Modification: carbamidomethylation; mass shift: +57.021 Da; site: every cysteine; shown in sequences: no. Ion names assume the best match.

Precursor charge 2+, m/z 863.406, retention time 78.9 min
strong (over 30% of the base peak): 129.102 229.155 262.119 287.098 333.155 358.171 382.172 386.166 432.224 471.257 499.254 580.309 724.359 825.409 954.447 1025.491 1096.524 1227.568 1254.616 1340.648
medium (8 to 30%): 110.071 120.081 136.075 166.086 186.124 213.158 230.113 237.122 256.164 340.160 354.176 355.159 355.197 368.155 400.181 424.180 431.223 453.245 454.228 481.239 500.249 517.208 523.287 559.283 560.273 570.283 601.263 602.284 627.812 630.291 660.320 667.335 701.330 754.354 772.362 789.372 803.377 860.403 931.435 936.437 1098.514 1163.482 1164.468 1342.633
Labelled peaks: 166.086 y(1), 237.122 y(2), 523.287 y(5), 580.309 y(6), 667.335 y(7), 724.359 y(8), 825.409 y(9), 954.447 y(10), 1025.491 y(11), 1096.524 y(12), 1227.568 y(13), 1340.648 y(14), 287.098 b(4), 386.166 b(5), 499.254 b(6), 630.291 b(7), 701.330 b(8), 772.362 b(9), 936.437 y(10)-H2O, 368.155 b(5)-H2O, 481.239 b(6)-H2O, 754.354 b(9)-H2O, 358.171 a(5), 471.257 a(6), 186.124 int GK, 213.158 int VL, 230.113 int TGA, 120.081 imm. F
Plausible peptides:
- GGGDVLMAAETGSGKTGAF (0.99)
PTMs: none
Explained intensity: 57%
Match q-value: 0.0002
Protein: ATP-dependent RNA helicase DDX1 (DDX1, Q92499)
Protein positions: 38-56
Species: Homo sapiens
Residues whose order the peaks leave open: G1-D4, K15-G17

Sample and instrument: This one is from Homo sapiens. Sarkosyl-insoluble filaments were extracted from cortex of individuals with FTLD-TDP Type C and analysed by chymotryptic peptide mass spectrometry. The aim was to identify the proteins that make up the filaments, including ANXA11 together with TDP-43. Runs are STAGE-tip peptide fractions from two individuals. Sample conditions: material: prefrontal cortex, sarkosyl-insoluble filament extract; clinical group: FTLD-TDP type C; extract: sarkosyl-insoluble, chymotrypsin digest; fraction: 2. The sample was digested using chymotrypsin. The spectra come from Q Exactive Plus, and fragmentation was by HCD.